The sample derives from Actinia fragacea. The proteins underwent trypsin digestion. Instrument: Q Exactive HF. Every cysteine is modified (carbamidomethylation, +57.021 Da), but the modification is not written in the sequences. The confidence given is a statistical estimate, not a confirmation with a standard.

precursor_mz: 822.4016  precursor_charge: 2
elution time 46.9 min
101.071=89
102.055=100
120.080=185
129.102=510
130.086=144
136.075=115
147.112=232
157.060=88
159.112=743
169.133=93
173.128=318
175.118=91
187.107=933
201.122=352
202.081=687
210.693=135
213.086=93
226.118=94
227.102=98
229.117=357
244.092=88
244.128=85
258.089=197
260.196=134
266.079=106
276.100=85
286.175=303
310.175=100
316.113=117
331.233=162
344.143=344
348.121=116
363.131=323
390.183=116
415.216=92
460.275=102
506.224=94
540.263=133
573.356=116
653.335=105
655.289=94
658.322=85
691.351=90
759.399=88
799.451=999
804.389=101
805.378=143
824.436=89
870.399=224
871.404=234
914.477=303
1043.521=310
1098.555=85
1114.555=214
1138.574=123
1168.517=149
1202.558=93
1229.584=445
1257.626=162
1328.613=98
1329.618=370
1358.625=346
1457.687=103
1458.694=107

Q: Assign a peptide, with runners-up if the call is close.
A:
* SVVEDAEDPELEAIK (almost certain)

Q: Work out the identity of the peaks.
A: 147.112 (y1); 260.196 (y2); 331.233 (y3); 460.275 (y4); 573.356 (y5); 799.451 (y7); 914.477 (y8); 1043.521 (y9); 1114.555 (y10); 1229.584 (y11); 1358.625 (y12); 1457.687 (y13); 187.107 (b2); 286.175 (b3); 415.216 (b4); 129.102 (y1-H2O); 130.086 (y1-NH3); 159.112 (a2); 201.122 (int(VE-CO)); 213.086 (int(DP)); 227.102 (int(PE)); 229.117 (int(VE)); 316.113 (int(EDA)); 344.143 (int(VED)); 540.263 (int(PELEA)); 102.055 (E immonium); 1458.694 (y13 M+1)